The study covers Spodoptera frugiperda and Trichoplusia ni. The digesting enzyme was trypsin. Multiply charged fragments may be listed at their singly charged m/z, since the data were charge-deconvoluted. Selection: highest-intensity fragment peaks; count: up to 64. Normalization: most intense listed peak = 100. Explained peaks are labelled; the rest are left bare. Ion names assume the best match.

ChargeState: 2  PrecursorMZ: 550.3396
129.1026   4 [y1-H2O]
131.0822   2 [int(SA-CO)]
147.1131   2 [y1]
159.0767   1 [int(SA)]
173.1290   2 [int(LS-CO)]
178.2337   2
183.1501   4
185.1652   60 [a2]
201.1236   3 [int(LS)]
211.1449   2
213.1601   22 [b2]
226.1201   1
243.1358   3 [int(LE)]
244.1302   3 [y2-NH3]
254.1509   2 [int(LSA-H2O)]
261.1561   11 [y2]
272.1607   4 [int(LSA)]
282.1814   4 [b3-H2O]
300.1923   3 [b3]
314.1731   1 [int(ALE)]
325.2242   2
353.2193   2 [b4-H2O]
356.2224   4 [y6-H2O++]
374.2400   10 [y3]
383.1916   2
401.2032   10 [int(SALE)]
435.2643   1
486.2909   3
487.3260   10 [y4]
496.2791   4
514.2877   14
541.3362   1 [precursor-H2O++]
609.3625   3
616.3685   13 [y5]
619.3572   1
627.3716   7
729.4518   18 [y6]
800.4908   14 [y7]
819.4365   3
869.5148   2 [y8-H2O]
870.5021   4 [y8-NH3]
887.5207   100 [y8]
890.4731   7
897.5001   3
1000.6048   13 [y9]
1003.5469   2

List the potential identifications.
  VLSALELLNK 0.99

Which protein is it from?
AT-rich interactive domain-containing protein 2 isoform X1 (LOC113499900, A0A7E5W7T4, Trichoplusia ni), residues 411 to 420.

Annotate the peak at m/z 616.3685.
The ion at m/z 616.3685 is y5, corresponding to the last 5 residues (ELLNK), charge 1+.

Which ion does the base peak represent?
The m/z 887.5207 peak is y8, meaning the last 8 residues (SALELLNK), charge 1+.

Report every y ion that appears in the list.
y1, y2, y3, y4, y5, y6, y7, y8 and y9.